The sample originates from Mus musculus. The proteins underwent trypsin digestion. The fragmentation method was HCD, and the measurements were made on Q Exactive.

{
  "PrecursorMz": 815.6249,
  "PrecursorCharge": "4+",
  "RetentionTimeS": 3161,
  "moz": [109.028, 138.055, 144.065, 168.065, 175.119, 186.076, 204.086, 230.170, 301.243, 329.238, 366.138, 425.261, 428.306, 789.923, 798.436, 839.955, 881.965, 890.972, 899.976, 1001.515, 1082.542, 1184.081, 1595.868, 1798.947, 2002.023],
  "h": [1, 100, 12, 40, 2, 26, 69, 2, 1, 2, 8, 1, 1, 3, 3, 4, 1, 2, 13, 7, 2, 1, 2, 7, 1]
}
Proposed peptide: [TMT6plex]-VVN[Glycan:HexNAc5Hex4]STTGPGEHLR
Confidence: 0.90
Modifications: a TMT 6/10/11-plex tag on the N-terminus and an N-glycan of composition HexNAc5Hex4 on N3; Chemical formula: C129[13C]4H220N25[15N]O67; Mass error: -0.2 ppm; Measured neutral mass: 3258.470 Da
Fragment annotation: [(175.119, "y1 +R"), (425.261, "y3 +HL"), (329.238, "b1 +[TMT6plex]-V"), (428.306, "b2 +V"), (301.243, "a1"), (138.055, "oxonium HexNAc fragment"), (144.065, "oxonium HexNAc fragment"), (168.065, "oxonium HexNAc-2H2O"), (186.076, "oxonium HexNAc-H2O"), (204.086, "oxonium HexNAc"), (366.138, "oxonium HexHexNAc"), (798.436, "Y0++"), (899.976, "Y1++"), (1001.515, "Y2++"), (1082.542, "Y3++"), (1595.868, "Y0"), (1798.947, "Y1"), (2002.023, "Y2"), (230.170, "whole tag")]